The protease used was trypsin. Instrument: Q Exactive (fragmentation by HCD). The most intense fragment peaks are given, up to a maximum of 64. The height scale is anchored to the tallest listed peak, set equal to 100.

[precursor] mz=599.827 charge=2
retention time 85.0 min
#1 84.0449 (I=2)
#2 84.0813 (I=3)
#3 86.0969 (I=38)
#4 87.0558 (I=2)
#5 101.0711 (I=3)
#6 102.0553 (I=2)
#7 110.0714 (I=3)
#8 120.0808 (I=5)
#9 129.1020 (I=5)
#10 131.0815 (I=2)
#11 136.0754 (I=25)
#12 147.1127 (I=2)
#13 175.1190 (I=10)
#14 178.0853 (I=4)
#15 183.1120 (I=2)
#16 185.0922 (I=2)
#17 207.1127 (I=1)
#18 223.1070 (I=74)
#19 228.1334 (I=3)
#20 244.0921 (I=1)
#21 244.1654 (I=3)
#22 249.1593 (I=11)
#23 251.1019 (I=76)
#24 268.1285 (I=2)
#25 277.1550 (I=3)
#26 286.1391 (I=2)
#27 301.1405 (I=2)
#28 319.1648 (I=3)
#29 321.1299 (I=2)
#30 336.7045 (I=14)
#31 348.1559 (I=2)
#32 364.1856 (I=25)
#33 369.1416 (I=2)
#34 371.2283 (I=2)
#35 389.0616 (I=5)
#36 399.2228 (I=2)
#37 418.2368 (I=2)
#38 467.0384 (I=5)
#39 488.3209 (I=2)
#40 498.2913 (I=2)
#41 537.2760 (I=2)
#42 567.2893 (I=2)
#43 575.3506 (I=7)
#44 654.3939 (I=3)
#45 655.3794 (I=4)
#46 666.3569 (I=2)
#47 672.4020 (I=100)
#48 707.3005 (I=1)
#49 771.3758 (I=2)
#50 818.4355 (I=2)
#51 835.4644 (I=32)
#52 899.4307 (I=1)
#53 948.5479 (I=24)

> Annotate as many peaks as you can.
86.0969 L/I immonium; 136.0754 Y immonium; 175.1190 y1; 185.0922 internal PS; 223.1070 a2; 249.1593 internal YL-CO; 251.1019 b2; 268.1285 internal PST-H2O; 277.1550 internal YL; 286.1391 internal PST; 336.7045 y6 2+; 348.1559 internal YPS; 364.1856 b3; 399.2228 internal PSTL; 418.2368 y7 2+; 488.3209 y4; 498.2913 internal PSTLV; 575.3506 y5; 654.3939 y6-H2O; 655.3794 y6-NH3; 672.4020 y6; 818.4355 y7-NH3; 835.4644 y7; 948.5479 y8

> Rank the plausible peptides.
SYLYPSTLVR (almost certain, 99%)

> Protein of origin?
Kinesin-like protein KIF11 (KIF11, P52732), residues 931 to 940.

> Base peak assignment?
m/z 672.4020: y6, the last 6 residues (PSTLVR), charge 1+.

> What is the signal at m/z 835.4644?
m/z 835.4644 is assigned as y7, that is, the last 7 residues (YPSTLVR), charge 1+.